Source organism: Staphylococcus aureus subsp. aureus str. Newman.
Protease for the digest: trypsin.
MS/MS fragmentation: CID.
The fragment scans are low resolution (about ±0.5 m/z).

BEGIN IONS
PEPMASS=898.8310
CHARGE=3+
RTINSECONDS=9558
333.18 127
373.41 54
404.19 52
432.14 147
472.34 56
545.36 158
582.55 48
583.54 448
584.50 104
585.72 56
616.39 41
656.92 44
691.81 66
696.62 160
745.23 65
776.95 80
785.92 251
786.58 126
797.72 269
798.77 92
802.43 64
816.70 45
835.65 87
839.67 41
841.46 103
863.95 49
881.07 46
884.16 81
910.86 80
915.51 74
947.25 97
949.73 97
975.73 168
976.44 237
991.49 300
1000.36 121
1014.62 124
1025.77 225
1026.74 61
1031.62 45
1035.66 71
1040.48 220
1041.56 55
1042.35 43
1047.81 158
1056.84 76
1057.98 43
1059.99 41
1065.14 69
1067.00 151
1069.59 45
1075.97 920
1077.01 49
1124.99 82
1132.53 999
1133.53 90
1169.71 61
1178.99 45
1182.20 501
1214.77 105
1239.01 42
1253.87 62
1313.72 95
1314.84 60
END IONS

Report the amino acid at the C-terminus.
Residue: arginine (R).

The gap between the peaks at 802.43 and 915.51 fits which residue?
Observed difference: 113.08. Matching residue: leucine or isoleucine (L/I). Residue mass: 113.08.

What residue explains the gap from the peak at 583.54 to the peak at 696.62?
With a residue mass of 113.08, leucine or isoleucine (L/I) matches the gap of 113.08.

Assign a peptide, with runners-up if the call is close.
1) [+57.0215]-C[+57.0215]DVIAEGIVEAVKEVDLTLPLVVR (fairly high, 85%)
2) another sequence or form (very low, 15%)

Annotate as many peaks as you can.
373.41 y3
583.54 y5
696.62 y6
797.72 y7
910.86 y8
1025.77 y9
1124.99 y10
1253.87 y11
691.81 y12(2+)
841.46 y15(2+)
947.25 y17(2+)
975.73 y18(2+)
1040.48 y19(2+)
1075.97 y20(2+)
1132.53 y21(2+)
1182.20 y22(2+)
333.18 b2
432.14 b3
545.36 b4
616.39 b5
802.43 b7
915.51 b8
1014.62 b9
1214.77 b11
1313.72 b12
785.92 b14(2+)
835.65 b15(2+)
949.73 b17(2+)
1000.36 b18(2+)
1056.84 b19(2+)
884.16 b16-H2O(2+)
1047.81 b19-H2O(2+)
404.19 a3
991.49 b18-H2O(2+) or b18-NH3(2+)
584.50 y5 13C
798.77 y7 13C
1026.74 y9 13C
1314.84 b12 13C

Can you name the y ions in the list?
y3, y5, y6, y7, y8, y9, y10, y11, y12, y15, y17, y18, y19, y20, y21 and y22.